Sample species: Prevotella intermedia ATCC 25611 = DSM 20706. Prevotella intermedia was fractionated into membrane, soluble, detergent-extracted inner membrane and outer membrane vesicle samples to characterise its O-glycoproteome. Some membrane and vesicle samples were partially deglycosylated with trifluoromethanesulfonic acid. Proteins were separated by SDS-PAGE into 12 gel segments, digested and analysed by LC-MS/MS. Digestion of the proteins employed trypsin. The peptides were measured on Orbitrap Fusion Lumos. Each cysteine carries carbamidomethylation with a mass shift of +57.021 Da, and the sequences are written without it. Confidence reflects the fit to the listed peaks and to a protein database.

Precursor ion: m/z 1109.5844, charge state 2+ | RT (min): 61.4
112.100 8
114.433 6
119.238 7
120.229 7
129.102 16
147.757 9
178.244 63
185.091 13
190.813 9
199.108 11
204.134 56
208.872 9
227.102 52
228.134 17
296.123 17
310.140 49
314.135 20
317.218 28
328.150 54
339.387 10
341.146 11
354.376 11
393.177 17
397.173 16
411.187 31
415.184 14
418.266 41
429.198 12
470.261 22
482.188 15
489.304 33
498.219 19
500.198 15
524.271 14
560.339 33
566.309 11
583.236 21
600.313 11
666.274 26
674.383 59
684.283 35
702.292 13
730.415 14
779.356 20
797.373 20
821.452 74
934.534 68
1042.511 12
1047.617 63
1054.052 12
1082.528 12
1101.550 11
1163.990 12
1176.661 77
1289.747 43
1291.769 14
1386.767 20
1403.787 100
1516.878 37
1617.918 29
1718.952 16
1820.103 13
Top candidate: ADSPETTINLELLFNAATLGK [0.99]
PTMs: none
Monoisotopic mass: 2217.1529 Da
Error: +0.6 ppm
Intensity explained: 75%
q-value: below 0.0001
Peak labels:
112.100 8 none
114.433 6 none
119.238 7 none
120.229 7 none
129.102 16 y1-H2O
147.757 9 none
178.244 63 none
185.091 13 int SP
190.813 9 none
199.108 11 int PE-CO
204.134 56 y2
208.872 9 none
227.102 52 int PE
228.134 17 int IN
296.123 17 int SPE-H2O
310.140 49 int PET-H2O
314.135 20 int SPE
317.218 28 y3
328.150 54 int PET
339.387 10 none
341.146 11 none
354.376 11 none
393.177 17 none
397.173 16 none
411.187 31 none
415.184 14 int SPET
418.266 41 y4
429.198 12 int PETT
470.261 22 int INLE
482.188 15 b5-H2O
489.304 33 y5
498.219 19 none
500.198 15 b5
524.271 14 none
560.339 33 y6
566.309 11 none
583.236 21 b6-H2O
600.313 11 none
666.274 26 none
674.383 59 y7
684.283 35 b7-H2O
702.292 13 b7
730.415 14 none
779.356 20 none
797.373 20 b8-H2O
821.452 74 y8
934.534 68 y9
1042.511 12 b10
1047.617 63 y10
1054.052 12 none
1082.528 12 none
1101.550 11 none
1163.990 12 none
1176.661 77 y11
1289.747 43 y12
1291.769 14 none
1386.767 20 y13-NH3
1403.787 100 y13
1516.878 37 y14
1617.918 29 y15
1718.952 16 y16
1820.103 13 none